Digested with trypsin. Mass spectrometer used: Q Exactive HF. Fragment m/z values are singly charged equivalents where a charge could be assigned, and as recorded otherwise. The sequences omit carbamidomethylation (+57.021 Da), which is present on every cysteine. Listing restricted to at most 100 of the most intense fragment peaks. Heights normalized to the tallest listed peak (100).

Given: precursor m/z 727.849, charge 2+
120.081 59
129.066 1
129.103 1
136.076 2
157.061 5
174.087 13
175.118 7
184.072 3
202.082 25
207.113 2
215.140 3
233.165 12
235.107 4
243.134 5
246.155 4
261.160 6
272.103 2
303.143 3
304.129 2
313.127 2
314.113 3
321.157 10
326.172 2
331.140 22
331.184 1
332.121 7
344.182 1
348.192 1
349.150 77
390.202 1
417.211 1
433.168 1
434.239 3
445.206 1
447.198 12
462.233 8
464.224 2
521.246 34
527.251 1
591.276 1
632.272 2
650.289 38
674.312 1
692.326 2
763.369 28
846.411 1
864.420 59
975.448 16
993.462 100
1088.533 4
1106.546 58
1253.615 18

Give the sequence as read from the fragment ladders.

With a charge of 2+, the precursor at m/z 727.849 amounts to 1453.683 Da as a neutral molecule.

y ions: C-terminus first, starting mass water plus a proton (19.018):
y1 175.118: +156.100 = R
y2 246.155: +71.037 = A
y 464.224: +218.069 = a gap consistent with A + M(+15.99), or M + S
y 521.246: +57.022 = G
y 650.289: +129.043 = E
y 763.369: +113.080 = L/I
y 864.420: +101.051 = T
y 993.462: +129.042 = E
y 1106.546: +113.084 = L/I
y 1253.615: +147.069 = F
Last y ion to MH+: 201.08 = a gap consistent with N + S

b ions in order from the N-terminus, measured from a proton (1.007):
b2 202.082: +201.075 = a gap consistent with N + S
b3 349.150: +147.068 = F
b4 462.233: +113.083 = L/I
b5 591.276: +129.043 = E
b6 692.326: +101.050 = T

Sequence with mass gaps: [201.075 Da]FLETLEG[218.069 Da]AR. Mass does not tell L from I, so L stands for either.

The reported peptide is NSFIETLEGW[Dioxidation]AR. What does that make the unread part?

201.075 = NS (calculated 201.075)
218.069 = W[Dioxidation] (calculated 218.069)
Total: 1453.684 Da calculated, 1453.683 Da from the precursor.

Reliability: 90%
Fragment annotation:
y1 +R 175.118
y2 +A 246.155
y3 +W[Dioxidation] 464.224
y4 +G 521.246
y5 +E 650.289
y6 +L 763.369
y7 +T 864.420
y8 +E 993.462
y9 +I 1106.546
y10 +F 1253.615
b2 +NS 202.082
b3 +F 349.150
b4 +I 462.233
b5 +E 591.276
b6 +T 692.326
y3-NH3 447.198
y5-H2O 632.272
y7-H2O 846.411
y8-H2O 975.448
y9-H2O 1088.533
b2-H2O 184.072
b3-H2O 331.140
b3-NH3 332.121
b4-NH3 445.206
b6-H2O 674.312
a2 174.087
a3 321.157
a4 434.239
int(SF-CO) 207.113
int(TL) 215.140
int(FI-CO) 233.165
int(SF) 235.107
int(IE) 243.134
int(FI) 261.160
int(IET-H2O) 326.172
int(IET) 344.182
int(SFI) 348.192
int(FIE) 390.202
immonium F 120.081